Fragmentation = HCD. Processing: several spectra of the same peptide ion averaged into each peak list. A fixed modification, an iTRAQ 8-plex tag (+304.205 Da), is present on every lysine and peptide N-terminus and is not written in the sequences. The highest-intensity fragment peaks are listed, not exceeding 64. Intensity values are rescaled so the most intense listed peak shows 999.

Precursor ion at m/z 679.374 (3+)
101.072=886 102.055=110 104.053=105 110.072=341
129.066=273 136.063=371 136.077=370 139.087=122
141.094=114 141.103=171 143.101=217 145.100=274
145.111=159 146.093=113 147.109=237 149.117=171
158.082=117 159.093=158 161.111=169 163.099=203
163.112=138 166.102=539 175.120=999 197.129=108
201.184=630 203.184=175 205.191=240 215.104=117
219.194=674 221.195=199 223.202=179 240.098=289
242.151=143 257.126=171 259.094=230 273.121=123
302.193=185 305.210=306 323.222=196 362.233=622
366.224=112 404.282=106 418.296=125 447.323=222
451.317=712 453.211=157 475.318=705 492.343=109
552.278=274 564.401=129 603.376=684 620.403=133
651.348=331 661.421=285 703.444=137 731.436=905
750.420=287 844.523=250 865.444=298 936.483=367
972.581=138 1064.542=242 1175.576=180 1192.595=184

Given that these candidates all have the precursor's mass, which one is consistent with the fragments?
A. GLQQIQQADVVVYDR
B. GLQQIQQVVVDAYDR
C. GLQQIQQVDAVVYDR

A (GLQQIQQADVVVYDR). b and y ions matched to peaks: 15 for A, 11 for B and 13 for C.

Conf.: very high
Fragment matches:
- imm. Q, 101.072
- imm. Y, 136.077
- y1, 175.120
- internal-DV, 215.104
- internal-LQ, 242.151
- internal-QQ, 257.126
- y2-NH3, 273.121
- whole tag, 305.210
- b1, 362.233
- a2, 447.323
- y3, 453.211
- b2, 475.318
- y4, 552.278
- b3, 603.376
- y5, 651.348
- a4, 703.444
- b4, 731.436
- y6, 750.420
- b5, 844.523
- y7, 865.444
- y8, 936.483
- b6, 972.581
- y9, 1064.542
- y10-NH3, 1175.576
- y10, 1192.595